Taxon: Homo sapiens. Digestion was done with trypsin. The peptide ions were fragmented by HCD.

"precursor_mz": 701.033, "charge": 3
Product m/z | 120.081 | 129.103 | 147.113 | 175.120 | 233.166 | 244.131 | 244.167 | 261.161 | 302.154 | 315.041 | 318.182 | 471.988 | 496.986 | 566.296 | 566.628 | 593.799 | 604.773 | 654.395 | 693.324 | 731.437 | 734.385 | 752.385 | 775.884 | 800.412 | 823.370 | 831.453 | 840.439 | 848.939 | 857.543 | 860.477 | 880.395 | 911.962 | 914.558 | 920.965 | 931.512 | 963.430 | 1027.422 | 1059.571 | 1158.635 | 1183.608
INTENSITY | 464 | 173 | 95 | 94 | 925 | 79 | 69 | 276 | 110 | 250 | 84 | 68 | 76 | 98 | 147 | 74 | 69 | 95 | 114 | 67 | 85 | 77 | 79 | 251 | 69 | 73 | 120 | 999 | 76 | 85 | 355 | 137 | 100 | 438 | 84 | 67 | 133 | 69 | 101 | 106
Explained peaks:
mz,ion
147.113,y_1
731.437,y_7
1183.608,y_11
800.412,y_15 2+
848.939,y_16 2+
920.965,y_18 2+
261.161,b_2
318.182,b_3
129.103,y_1-H2O
911.962,y_18-H2O 2+
233.166,a_2
120.081,immonium F
ID: FIGSPPGYVGHEEGGQLTKK
Match confidence: 90%
Modified residues: none
Backbone bonds with an ion: 7 of 19
Taxon: Homo sapiens
Neutral mass: 2100.077 Da
Order taken from the database: F1-I2, P6-V9, G10-E13, G14-K19